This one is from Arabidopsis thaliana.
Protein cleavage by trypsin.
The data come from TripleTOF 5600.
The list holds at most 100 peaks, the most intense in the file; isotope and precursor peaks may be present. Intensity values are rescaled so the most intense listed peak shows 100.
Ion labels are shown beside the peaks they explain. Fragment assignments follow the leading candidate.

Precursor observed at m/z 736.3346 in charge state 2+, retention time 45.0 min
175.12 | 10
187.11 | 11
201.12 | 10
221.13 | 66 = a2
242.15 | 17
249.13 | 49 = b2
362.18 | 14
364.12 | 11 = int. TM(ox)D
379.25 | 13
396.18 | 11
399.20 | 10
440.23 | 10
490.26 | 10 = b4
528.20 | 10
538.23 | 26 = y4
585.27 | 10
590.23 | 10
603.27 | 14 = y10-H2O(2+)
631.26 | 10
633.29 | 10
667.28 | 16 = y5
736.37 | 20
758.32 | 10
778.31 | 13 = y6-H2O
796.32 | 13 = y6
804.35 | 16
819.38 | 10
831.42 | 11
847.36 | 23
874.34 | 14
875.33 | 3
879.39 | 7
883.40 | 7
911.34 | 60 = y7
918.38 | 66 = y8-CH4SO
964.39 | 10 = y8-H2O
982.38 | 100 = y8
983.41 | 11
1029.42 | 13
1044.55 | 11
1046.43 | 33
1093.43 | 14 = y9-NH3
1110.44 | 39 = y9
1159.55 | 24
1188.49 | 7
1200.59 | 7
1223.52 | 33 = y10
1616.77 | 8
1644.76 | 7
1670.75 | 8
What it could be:
1) TFLQADEETM(ox)DR: 99%
Cleavages seen: 7 of 11; Measured neutral mass: 1470.655 Da